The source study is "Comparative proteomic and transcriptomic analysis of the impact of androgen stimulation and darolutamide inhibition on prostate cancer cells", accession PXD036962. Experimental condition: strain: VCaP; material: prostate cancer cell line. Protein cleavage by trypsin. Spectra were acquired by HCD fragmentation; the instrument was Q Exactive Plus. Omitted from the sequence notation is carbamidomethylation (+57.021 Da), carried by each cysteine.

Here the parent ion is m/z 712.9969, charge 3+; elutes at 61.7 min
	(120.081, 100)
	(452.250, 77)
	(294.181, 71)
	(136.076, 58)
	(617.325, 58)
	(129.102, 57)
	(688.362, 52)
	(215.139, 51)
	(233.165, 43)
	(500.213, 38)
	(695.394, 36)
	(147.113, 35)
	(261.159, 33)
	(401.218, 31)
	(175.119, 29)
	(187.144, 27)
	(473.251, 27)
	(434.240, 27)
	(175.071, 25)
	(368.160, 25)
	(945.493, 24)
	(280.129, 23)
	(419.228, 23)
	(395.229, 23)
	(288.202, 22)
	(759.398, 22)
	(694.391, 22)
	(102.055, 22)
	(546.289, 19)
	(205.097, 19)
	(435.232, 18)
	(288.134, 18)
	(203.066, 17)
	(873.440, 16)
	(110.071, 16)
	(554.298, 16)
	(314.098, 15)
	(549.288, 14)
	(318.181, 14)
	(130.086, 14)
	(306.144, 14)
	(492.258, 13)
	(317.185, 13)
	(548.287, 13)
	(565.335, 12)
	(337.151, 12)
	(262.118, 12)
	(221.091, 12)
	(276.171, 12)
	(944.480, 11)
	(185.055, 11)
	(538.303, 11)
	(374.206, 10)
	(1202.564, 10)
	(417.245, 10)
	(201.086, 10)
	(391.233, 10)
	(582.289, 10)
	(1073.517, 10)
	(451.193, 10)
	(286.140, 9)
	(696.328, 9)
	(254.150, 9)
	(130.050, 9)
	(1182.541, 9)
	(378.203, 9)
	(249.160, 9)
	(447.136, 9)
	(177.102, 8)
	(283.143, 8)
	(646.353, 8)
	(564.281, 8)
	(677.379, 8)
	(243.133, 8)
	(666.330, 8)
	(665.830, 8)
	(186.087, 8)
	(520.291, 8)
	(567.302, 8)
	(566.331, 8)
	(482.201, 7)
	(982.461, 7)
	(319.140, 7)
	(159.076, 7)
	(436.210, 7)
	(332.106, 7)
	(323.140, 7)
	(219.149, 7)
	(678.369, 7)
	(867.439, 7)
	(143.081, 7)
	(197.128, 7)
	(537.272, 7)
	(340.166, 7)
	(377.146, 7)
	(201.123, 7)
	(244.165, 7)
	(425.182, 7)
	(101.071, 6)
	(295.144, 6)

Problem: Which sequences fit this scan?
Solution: DSEDFNVKEEANAAAEEIR
Assignment confidence: secure
Close rivals: nothing close

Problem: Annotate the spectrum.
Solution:
102.055  Imm-E
120.081  Imm-F
175.071  a2
175.119  y1
185.055  b2-H2O
203.066  b2
288.202  y2
314.098  b3-H2O
332.106  b3
377.146  internal DFN
417.245  y3
447.136  b4
546.289  y4
617.325  y5
665.830  y12 2+
666.330  y12 2+ isotope
688.362  y6
759.398  y7
873.440  y8
944.480  y9
1073.517  y10
1202.564  y11

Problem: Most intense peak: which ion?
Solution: m/z 120.081 corresponds to Imm-F, i.e. the immonium ion of phenylalanine.

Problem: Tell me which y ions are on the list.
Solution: y1, y2, y3, y4, y5, y6, y7, y8, y9, y10, y11 and y12.

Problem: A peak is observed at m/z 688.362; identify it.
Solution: The peak at m/z 688.362 comes from y6, that is, the last 6 residues (AAEEIR), charge 1+.